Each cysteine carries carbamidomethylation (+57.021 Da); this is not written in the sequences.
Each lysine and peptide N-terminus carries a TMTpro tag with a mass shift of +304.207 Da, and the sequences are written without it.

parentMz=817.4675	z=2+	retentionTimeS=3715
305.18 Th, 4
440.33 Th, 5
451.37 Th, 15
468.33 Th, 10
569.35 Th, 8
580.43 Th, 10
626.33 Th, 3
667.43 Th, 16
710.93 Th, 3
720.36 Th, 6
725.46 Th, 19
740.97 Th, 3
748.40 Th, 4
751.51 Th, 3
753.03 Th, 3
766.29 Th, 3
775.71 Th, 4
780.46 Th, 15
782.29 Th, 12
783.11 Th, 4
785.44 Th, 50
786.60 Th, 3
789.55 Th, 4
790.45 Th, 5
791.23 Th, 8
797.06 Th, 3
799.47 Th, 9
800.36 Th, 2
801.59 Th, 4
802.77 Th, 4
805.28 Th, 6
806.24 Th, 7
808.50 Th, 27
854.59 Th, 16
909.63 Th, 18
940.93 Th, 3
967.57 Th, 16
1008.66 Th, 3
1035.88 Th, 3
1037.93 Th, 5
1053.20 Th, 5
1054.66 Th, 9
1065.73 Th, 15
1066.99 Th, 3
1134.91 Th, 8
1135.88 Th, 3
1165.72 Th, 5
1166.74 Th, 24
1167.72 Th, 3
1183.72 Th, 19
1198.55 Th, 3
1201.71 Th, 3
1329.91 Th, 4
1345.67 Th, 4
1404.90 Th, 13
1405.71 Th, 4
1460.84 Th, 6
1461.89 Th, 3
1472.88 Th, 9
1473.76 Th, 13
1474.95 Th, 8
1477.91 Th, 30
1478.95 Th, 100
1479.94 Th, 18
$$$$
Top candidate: YTGVELSEK
Conf.: 99%
Modified residues: only the fixed ones; Molecular formula: C61[13C]14H122N12[15N]4O23; Share of listed intensity explained: 39%; Bond coverage: 8 of 8; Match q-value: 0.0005; Order not shown by the fragments: none
Ions assigned: {"y1": 451.37, "y2": 580.43, "y3": 667.43, "y4": 780.46, "y5": 909.63, "y6": 1008.66, "y7": 1065.73, "y8": 1166.74, "b1": 468.33, "b2": 569.35, "b3": 626.33, "b4": 725.46, "b5": 854.59, "b6": 967.57, "b7": 1054.66, "b8": 1183.72, "b8-H2O": 1165.72, "a1": 440.33, "precursor-H2O(2+)": 808.50, "y8 isotope": 1167.72}

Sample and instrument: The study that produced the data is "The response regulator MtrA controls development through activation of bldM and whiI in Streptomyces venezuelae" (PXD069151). In terms of species, the sample is from Streptomyces venezuelae. The sample: strain: NRRL B-65442; material: mycelium from agar colonies; time: 5 days; mixed channels: wild type and mtrA deletion, each on MYM agar and R2YE agar; genome: NZ_CP018074.1. Digestion protease: trypsin. Spectra from Orbitrap Eclipse, fragmentation method CID. Fragment tolerance: 0.5 m/z.